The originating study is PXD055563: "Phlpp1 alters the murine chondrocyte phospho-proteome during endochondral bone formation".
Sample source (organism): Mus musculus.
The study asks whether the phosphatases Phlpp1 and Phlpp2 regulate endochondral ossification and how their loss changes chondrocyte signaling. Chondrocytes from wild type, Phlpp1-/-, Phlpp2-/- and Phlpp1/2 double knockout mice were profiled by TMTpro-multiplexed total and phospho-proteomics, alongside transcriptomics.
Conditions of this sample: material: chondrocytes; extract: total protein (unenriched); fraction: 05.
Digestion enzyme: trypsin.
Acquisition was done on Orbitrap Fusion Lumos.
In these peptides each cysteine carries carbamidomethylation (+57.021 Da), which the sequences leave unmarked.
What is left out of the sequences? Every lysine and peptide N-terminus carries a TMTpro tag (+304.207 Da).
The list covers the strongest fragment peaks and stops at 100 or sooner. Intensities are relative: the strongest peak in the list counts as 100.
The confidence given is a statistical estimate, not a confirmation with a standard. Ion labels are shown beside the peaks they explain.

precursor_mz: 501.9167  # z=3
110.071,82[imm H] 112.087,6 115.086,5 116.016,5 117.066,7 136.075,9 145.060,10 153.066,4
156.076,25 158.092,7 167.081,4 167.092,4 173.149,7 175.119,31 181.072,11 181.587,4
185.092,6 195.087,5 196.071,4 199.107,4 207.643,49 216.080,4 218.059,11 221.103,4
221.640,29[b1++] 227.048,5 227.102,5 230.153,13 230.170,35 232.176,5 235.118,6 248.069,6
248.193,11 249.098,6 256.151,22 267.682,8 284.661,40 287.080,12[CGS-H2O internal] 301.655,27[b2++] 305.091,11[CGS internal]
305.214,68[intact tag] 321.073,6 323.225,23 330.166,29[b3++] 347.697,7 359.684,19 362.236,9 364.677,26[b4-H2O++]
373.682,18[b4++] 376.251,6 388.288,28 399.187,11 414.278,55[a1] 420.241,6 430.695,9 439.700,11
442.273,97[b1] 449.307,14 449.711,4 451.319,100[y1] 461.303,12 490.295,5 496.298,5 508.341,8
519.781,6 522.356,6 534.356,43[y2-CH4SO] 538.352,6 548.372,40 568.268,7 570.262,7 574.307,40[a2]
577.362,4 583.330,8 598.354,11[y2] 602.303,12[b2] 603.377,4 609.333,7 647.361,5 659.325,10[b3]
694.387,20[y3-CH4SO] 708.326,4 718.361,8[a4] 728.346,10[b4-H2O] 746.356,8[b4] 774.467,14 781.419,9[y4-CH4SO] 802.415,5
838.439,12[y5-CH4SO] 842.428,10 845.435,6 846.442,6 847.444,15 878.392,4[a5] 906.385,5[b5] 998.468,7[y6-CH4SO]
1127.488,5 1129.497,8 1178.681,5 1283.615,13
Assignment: HCGSCM(ox)K (prob. 98%)
Mass error: -0.4 ppm
Bond coverage: 6 of 6
Protein: Large ribosomal subunit protein eL43 (Rpl37a, P61514)
Position in protein: 56-62
Organism: Mus musculus
Order not fixed by the main ion series: none